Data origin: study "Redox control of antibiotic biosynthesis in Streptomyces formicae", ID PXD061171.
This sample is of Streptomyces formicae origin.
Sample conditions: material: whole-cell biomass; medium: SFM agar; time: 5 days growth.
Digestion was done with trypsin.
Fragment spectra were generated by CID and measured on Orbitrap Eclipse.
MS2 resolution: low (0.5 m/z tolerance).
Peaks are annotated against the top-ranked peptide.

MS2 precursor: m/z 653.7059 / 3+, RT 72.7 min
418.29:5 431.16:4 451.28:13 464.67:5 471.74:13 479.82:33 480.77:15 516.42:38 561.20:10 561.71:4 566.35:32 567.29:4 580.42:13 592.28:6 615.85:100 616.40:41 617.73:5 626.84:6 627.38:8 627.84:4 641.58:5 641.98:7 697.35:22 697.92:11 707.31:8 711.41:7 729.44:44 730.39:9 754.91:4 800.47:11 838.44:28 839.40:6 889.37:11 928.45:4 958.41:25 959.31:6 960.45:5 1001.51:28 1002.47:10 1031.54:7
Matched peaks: 615.85 is b10++ | 729.44 is y3 | 516.42 is b8++ | 566.35 is y2 | 697.35 is b11++ | 451.28 is y1 | 471.74 is b7-H2O++ | 580.42 is b9++ | 800.47 is y4 | 730.39 is y3 M+1 | 707.31 is y10++ | 711.41 is y3-H2O | 1031.54 is b8 | 567.29 is y2 M+1 | 928.45 is y5 | 754.91 is b12++
Suggested sequence: [TMTpro]-AVAAETLAQAYDK[TMTpro]
Conf.: almost certain, 99%
Mods: a TMTpro tag on the N-terminus and a TMTpro tag on K13
Calculated mass: 1958.0970 Da
Precursor mass error: -0.6 ppm
Intensity explained: 54%
Cleavages seen: 6 of 12
Protein match: Tryptophan--tRNA ligase (trpS, A0A291QEG7)
Protein's organism: Streptomyces formicae
Order not shown by the fragments: A1-A3, A4-A8